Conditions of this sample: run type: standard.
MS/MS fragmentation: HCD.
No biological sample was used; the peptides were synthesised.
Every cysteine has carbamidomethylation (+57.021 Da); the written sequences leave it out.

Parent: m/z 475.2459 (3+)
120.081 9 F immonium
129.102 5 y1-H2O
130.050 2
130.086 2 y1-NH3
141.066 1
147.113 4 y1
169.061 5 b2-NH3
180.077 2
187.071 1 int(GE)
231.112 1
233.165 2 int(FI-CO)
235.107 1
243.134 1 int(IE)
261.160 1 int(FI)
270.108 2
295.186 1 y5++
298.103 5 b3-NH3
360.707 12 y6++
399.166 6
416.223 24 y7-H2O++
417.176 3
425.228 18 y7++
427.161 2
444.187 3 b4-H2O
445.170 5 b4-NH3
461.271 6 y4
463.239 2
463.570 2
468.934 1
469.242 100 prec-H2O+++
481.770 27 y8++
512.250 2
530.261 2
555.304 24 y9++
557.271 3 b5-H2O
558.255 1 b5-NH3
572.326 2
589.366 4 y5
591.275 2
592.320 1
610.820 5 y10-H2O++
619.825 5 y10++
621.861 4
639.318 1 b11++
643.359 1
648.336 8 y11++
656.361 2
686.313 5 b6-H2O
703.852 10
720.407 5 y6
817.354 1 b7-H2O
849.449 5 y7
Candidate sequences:
1. QGEFIEMKSNLK: secure
Modifications: none; Elemental formula: C62H102N16O20S; Calculated mass: 1422.7177 Da; Intensity explained: 86%; Bonds covered: 9 of 11; Observed mass: 1422.716 Da